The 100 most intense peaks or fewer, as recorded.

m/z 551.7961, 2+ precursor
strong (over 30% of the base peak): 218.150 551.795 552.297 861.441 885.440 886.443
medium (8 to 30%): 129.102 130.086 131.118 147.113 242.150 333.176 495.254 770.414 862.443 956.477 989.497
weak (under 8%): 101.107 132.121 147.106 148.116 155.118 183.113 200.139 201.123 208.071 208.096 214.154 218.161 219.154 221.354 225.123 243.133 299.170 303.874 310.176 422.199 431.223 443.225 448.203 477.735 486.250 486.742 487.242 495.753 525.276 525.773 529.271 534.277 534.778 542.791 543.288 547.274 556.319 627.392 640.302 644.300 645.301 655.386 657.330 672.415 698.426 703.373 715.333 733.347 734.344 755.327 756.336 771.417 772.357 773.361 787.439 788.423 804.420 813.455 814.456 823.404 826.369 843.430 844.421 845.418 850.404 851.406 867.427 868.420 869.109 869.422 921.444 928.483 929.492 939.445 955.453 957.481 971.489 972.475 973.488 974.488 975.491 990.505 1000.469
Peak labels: [(885.440, "b(8)"), (551.795, "p²⁺"), (218.150, "y(2)"), (861.441, "y(8)"), (886.443, "b(8) M+1"), (552.297, "p²⁺ M+1"), (147.113, "y(1)"), (129.102, "y(1)-H2O"), (956.477, "b(9)"), (770.414, "b(7)"), (130.086, "y(1)-NH3"), (862.443, "y(8) M+1"), (495.254, "y(9)²⁺"), (242.150, "b(2)"), (333.176, "y(3)"), (989.497, "y(9)"), (200.139, "y(2)-H2O"), (843.430, "y(8)-H2O"), (972.475, "y(9)-NH3"), (225.123, "b(2)-NH3"), (957.481, "b(9) M+1"), (486.742, "y(9)-NH3²⁺"), (844.421, "y(8)-NH3"), (771.417, "b(7) M+1"), (495.753, "y(9)²⁺ M+1"), (219.154, "y(2) M+1"), (868.420, "b(8)-NH3"), (990.505, "y(9) M+1"), (201.123, "y(2)-NH3"), (542.791, "p-H2O²⁺"), (804.420, "y(7)"), (443.225, "b(8)²⁺"), (971.489, "y(9)-H2O"), (556.319, "b(5)"), (101.107, "immonium K"), (486.250, "y(9)-H2O²⁺"), (487.242, "y(9)-NH3²⁺ M+1"), (448.203, "y(4)"), (867.427, "b(8)-H2O"), (543.288, "p-H2O²⁺ M+1"), (928.483, "a(9)"), (214.154, "a(2)"), (627.392, "a(6)"), (655.386, "b(6)"), (547.274, "y(5)"), (845.418, "y(8)-NH3 M+1"), (869.422, "b(8)-NH3 M+1"), (148.116, "y(1) M+1"), (929.492, "a(9) M+1"), (431.223, "y(8)²⁺"), (299.170, "b(3)"), (703.373, "y(6)"), (939.445, "b(9)-NH3")]
Ranking:
- LQGTRVDDAK - 99%
Molecular formula: C45H79N15O17; Theoretical neutral mass: 1101.5778 Da; Mass error: -0.2 ppm; Share of listed intensity explained: 85%; Cleavages seen: 9 of 9; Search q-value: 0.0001; Species: Homo sapiens; Precursor neutral mass: 1101.578 Da; Stretches of unproven order: none

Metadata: Species sampled: Homo sapiens. The sample: material: right atrium biopsy; clinical group: mitral valve regurgitation; fraction: 10. The digestion used trypsin. Fragmentation: HCD; instrument: Q Exactive.